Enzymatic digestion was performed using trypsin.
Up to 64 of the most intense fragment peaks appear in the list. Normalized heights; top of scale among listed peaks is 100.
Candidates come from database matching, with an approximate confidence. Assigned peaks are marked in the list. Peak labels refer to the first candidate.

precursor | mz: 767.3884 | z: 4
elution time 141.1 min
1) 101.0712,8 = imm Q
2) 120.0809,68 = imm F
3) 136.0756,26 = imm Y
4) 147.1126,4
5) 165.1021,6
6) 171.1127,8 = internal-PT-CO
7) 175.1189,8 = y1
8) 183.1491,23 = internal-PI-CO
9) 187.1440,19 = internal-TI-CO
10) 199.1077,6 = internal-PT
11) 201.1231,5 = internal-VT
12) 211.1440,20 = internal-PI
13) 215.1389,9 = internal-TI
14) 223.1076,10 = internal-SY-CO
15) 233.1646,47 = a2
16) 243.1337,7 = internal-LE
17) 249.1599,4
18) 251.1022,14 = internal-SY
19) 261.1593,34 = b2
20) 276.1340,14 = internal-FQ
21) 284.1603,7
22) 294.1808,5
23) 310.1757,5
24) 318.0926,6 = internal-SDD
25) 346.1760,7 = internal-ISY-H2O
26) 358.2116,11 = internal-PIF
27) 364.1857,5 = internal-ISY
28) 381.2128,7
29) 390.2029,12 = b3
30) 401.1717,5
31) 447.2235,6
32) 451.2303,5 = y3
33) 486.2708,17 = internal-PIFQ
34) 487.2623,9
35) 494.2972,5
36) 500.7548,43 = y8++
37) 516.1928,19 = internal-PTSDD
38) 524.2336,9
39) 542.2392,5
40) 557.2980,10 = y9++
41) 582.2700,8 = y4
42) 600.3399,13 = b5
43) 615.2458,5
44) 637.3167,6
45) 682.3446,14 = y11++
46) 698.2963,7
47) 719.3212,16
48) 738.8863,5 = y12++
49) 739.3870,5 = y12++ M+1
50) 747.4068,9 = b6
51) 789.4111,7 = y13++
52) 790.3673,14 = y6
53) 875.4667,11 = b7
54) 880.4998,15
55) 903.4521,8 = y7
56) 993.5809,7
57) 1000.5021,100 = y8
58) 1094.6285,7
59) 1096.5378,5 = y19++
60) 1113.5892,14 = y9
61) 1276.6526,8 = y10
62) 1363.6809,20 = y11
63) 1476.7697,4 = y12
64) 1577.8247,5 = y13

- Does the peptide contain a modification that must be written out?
  No, none.

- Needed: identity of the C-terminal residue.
  Arginine, written R.

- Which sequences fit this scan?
  FLEPIFQPTSDDVTISYLPLAHMFER [firm]

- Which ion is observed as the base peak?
  m/z 1000.5021 corresponds to y8, i.e. the last 8 residues (PLAHMFER), charge 1+.

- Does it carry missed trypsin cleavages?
  No missed sites.

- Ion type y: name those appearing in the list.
  y1, y3, y4, y6, y7, y8, y9, y10, y11, y12, y13 and y19.

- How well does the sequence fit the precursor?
  m/z (calc) = 767.3875; error = +1.2 ppm.